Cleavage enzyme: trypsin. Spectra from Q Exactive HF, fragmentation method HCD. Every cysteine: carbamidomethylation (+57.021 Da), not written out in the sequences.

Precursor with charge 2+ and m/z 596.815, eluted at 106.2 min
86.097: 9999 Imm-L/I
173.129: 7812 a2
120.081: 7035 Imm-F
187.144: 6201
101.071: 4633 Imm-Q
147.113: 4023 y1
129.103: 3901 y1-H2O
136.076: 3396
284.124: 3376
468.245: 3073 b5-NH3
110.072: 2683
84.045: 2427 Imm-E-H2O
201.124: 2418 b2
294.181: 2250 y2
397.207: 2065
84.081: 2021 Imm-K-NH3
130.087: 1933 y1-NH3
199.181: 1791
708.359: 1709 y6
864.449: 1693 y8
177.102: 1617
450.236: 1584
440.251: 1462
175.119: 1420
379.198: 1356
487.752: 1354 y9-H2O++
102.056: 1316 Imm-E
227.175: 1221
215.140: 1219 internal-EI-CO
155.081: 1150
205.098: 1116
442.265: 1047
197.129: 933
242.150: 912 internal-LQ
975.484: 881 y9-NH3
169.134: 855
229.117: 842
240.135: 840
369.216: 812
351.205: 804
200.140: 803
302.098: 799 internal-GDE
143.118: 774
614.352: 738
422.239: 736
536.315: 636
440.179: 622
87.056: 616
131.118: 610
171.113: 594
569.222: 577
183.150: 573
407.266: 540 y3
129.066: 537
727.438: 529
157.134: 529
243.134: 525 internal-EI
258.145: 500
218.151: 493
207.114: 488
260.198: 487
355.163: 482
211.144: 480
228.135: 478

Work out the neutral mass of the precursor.
The calculation (m/z − 1.00728) × 2 returns 1191.615 Da.

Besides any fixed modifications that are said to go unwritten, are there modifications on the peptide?
None.

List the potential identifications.
SLQGVGDEIFK
Conf.: 0.99
Other candidates: none

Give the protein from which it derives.
Structural maintenance of chromosomes protein 3 (smc-3, B2FDA8, Caenorhabditis elegans), residues 330 to 340.

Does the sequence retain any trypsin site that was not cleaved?
No missed sites.

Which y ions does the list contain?
y1, y2, y3, y6 and y8.